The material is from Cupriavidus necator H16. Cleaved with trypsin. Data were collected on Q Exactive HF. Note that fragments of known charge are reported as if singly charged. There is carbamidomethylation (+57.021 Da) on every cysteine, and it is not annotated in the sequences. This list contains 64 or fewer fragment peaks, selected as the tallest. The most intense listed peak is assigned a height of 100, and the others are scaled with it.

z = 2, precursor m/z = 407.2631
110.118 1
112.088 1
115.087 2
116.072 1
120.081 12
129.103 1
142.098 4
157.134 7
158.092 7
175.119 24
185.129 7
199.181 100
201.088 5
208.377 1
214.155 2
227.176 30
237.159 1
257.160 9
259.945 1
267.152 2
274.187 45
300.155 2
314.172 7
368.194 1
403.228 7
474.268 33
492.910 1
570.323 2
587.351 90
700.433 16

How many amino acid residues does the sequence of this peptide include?
The peptide is 7 residues long.

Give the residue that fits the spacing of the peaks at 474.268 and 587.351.
Between the peaks lies a gap of 113.083, matching leucine or isoleucine (L/I), for which the residue mass is 113.084.

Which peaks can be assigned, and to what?
175.119 (y1 +R); 274.187 (y2 +V); 403.228 (y3 +E); 474.268 (y4 +A); 587.351 (y5 +L); 700.433 (y6 +L); 227.176 (b2 +LL); 158.092 (y1-17); 257.160 (y2-17); 570.323 (y5-17); 199.181 (a2); 157.134 (internal LA-28); 185.129 (internal LA); 201.088 (internal AE); 300.155 (internal AEV); 314.172 (internal LAE); 112.088 (immonium R-17)

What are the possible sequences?
LLLAEVR [very high, 99%]

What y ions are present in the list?
y1, y2, y3, y4, y5 and y6.

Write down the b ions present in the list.
b2.